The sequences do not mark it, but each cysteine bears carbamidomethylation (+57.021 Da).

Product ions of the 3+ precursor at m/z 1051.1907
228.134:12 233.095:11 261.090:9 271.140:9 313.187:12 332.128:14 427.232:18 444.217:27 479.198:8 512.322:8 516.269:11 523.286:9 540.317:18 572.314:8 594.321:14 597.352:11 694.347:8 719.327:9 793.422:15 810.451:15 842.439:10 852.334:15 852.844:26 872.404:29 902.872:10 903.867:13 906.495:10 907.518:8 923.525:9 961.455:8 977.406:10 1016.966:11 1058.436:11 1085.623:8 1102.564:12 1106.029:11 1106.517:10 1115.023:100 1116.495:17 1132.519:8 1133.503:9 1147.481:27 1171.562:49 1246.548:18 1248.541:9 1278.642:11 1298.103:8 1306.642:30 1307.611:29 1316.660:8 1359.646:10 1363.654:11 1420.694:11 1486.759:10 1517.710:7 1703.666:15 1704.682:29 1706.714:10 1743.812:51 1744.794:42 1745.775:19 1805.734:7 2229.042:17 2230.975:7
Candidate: VQHDLNSGVFNYQENEIIQQIVRHDR
Match probability: 0.60
Assignments: 228.134 b2, 1106.029 b19-H2O++, 1106.517 b19-NH3++, 1115.023 b19++, 1745.775 b15, 2229.042 b19

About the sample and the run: Species of origin: Cricetulus griseus. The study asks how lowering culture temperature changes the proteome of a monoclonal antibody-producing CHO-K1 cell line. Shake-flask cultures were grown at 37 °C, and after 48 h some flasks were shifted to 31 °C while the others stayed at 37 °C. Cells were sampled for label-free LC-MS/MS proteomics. Recorded for this sample: strain: CHO-K1 (monoclonal antibody producing); material: cells; medium: SFM-II; treatment: temperature shift to 31 °C. The protease here was trypsin. Fragmentation: HCD; instrument: Orbitrap Eclipse.